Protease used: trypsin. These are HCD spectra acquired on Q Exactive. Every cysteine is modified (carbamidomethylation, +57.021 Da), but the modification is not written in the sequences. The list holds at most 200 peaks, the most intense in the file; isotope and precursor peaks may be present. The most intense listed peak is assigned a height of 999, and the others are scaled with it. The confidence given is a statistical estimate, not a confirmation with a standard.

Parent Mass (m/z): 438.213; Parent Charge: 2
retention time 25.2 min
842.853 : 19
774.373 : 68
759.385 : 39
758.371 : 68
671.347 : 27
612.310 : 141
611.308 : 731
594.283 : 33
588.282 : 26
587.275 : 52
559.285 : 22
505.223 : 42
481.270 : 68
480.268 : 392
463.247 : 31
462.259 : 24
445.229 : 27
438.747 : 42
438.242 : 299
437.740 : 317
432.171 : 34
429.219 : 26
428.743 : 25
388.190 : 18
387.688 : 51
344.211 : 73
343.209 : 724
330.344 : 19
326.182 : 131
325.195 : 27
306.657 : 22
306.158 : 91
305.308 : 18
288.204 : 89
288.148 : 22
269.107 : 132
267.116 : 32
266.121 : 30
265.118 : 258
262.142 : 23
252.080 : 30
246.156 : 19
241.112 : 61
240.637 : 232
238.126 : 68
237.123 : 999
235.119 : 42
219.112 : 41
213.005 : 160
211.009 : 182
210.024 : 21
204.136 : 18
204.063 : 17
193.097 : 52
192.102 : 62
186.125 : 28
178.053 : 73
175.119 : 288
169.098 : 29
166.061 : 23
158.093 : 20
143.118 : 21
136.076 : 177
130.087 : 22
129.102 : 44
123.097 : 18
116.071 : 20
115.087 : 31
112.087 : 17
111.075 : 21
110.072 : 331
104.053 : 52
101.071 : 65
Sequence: TYMHPAR
Reliability: 99%
Modified residues: none | Share of listed intensity explained: 71% | Cleavages seen: 6 of 6 | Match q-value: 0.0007 | Residues the ladder does not order: none
Peak annotations:
* 237.123 = a2
* 611.308 = y5
* 343.209 = y3
* 480.268 = y4
* 110.072 = imm H
* 175.119 = y1
* 265.118 = b2
* 240.637 = y4^2
* 136.076 = imm Y
* 612.310 = y5 M+1
* 269.107 = internal MH
* 326.182 = y3-NH3
* 306.158 = y5^2
* 344.211 = y3 M+1
* 481.270 = y4 M+1
* 238.126 = a2 M+1
* 774.373 = y6
* 241.112 = internal MH-CO
* 104.053 = imm M
* 387.688 = y6^2
* 235.119 = internal HP
* 432.171 = internal YMH
* 594.283 = y5-NH3
* 266.121 = b2 M+1
* 169.098 = internal PA
* 462.259 = y4-H2O
* 306.657 = y5^2 M+1
* 111.075 = imm H M+1
* 158.093 = y1-NH3
* 246.156 = y2
* 388.190 = y6^2 M+1
* 112.087 = imm R-NH3